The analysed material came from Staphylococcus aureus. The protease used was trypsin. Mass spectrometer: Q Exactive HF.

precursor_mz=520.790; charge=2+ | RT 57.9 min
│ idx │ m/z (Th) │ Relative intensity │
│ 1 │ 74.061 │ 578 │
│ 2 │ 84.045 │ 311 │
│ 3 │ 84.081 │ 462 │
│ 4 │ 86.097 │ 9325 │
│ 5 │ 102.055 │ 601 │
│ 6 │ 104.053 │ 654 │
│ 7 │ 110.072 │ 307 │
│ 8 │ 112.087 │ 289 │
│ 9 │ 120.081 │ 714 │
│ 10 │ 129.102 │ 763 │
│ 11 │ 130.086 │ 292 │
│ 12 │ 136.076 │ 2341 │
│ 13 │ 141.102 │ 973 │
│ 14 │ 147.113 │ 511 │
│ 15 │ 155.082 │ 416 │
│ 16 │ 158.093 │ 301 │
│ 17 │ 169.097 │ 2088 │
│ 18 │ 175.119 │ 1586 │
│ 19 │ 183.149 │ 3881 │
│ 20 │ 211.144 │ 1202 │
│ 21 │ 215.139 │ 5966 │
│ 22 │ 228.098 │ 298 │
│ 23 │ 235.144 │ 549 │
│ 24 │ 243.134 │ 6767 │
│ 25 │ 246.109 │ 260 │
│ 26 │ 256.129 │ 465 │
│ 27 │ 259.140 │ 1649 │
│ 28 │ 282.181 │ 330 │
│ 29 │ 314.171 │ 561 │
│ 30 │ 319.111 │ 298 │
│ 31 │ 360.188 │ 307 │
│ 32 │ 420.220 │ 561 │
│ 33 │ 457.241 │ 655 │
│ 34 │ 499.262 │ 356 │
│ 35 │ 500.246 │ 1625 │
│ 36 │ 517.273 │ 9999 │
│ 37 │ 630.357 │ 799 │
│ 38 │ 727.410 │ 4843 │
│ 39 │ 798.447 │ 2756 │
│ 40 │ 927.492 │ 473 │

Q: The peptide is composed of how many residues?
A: It contains 10 residues.

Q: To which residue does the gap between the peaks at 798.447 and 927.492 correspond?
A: A residue mass of 129.043, that of glutamate (E), matches the observed gap of 129.045.

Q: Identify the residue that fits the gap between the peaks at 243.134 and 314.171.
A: Observed 71.037, residue mass 71.037, matched to alanine (A).

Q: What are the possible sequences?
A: IEAPIPGTSR
Estimated confidence: 99%
Close rivals: n/a

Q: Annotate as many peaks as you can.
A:
175.12,y1
420.22,y4
517.27,y5
259.14,y5²⁺
630.36,y6
727.41,y7
798.45,y8
927.49,y9
243.13,b2
314.17,b3
158.09,y1-NH3
499.26,y5-H2O
500.25,y5-NH3
215.14,a2
141.10,int AP-CO
155.08,int PG
169.10,int AP
183.15,int PI-CO
211.14,int PI
228.10,int GTS-H2O
246.11,int GTS
256.13,int PGT
282.18,int API
74.06,immonium T
84.05,immonium E-H2O
86.10,immonium L/I
102.06,immonium E
112.09,immonium R-NH3